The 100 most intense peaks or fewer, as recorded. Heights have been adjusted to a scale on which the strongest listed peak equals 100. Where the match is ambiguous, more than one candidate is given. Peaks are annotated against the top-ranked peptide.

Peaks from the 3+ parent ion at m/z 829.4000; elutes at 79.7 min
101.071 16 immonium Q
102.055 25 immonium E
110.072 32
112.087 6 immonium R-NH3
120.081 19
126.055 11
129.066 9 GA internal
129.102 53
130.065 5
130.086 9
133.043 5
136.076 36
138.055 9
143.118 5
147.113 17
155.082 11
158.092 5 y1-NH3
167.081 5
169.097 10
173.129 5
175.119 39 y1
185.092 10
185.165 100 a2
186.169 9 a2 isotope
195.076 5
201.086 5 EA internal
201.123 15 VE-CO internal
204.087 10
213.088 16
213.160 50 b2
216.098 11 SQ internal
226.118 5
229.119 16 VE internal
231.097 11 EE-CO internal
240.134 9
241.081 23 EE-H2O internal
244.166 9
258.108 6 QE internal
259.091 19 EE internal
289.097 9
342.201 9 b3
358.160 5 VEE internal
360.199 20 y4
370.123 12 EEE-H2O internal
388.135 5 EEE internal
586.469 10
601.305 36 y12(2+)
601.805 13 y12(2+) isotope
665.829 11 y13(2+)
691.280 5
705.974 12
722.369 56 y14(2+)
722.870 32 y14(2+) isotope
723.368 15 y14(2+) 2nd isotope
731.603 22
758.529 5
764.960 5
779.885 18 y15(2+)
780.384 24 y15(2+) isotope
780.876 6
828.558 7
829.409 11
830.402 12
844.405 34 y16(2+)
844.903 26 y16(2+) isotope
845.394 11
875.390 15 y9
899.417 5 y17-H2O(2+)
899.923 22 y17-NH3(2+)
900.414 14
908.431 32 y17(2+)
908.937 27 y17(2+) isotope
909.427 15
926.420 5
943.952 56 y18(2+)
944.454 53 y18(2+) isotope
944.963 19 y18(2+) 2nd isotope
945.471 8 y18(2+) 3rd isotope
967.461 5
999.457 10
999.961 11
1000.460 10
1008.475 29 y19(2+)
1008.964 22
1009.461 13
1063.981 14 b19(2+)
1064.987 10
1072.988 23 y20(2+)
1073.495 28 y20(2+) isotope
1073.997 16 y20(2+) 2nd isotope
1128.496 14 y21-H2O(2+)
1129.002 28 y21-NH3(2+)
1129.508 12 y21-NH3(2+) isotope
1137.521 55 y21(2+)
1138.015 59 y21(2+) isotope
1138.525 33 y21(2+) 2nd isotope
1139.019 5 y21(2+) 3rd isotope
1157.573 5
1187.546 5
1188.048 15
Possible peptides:
  IVEEEAQEDLEGLRGSQNEGAGR - 99%
Mods: none; Monoisotopic mass: 2485.1681 Da; Precursor mass error: +4.1 ppm; Share of listed intensity explained: 69%; Source protein: Apolipoprotein B receptor (APOBR, Q0VD83); Location: 58-80; Precursor neutral mass: 2485.178 Da

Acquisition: The sample was sourced from Homo sapiens. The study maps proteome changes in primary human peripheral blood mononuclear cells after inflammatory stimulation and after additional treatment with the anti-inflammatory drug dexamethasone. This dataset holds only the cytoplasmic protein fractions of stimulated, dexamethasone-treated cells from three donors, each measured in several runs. Recorded for this sample: material: peripheral blood mononuclear cells; treatment: inflammatory stimulation plus dexamethasone; extract: cytoplasmic proteins. Proteins were cut into peptides with trypsin. Precursors were fragmented using HCD.